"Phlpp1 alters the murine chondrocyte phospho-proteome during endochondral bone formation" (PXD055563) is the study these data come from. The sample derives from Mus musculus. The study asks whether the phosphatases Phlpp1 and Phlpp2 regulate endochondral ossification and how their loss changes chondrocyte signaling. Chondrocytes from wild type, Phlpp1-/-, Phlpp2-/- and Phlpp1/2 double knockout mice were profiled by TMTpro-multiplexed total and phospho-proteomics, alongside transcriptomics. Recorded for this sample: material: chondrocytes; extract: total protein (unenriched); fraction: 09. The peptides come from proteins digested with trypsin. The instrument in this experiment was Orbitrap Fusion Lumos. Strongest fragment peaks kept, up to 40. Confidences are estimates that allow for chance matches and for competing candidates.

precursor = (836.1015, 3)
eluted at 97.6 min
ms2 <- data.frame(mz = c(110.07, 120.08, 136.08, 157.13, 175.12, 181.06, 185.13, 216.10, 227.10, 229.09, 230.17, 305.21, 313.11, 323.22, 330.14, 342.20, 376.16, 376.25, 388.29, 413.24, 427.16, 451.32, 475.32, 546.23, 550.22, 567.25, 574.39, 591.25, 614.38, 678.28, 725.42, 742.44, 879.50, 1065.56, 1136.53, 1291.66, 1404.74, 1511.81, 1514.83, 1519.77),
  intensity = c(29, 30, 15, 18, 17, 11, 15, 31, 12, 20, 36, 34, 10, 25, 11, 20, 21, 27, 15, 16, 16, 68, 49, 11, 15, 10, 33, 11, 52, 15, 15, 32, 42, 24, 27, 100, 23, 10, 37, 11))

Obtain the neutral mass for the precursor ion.
2505.283 Da, calculated as (m/z − 1.00728) × 3.

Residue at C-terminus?
The residue is lysine (K).

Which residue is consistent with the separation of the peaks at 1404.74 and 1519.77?
The gap amounts to 115.03; the matching residue is aspartate (D) at residue mass 115.03.

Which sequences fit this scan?
* SQNNFVAILDLPEGEHQYK(+304.21) (99%)

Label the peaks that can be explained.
[(110.07, "Imm-H"), (120.08, "Imm-F"), (136.08, "Imm-Y"), (157.13, "int. AI-CO"), (185.13, "int. AI"), (216.10, "b2"), (227.10, "int. PE"), (229.09, "int. NN"), (305.21, "tag ion"), (313.11, "b3-NH3"), (330.14, "b3"), (342.20, "int. ILD"), (376.16, "int. NNF"), (413.24, "int. AILD"), (427.16, "b4-NH3"), (451.32, "y1"), (550.22, "int. PEGEH"), (591.25, "b5"), (614.38, "y2"), (678.28, "int. PEGEHQ"), (725.42, "y3-NH3"), (742.44, "y3"), (879.50, "y4"), (1065.56, "y6"), (1291.66, "y8"), (1404.74, "y9"), (1519.77, "y10")]

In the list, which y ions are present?
y1, y2, y3, y4, y6, y8, y9 and y10.

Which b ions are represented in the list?
b2, b3 and b5.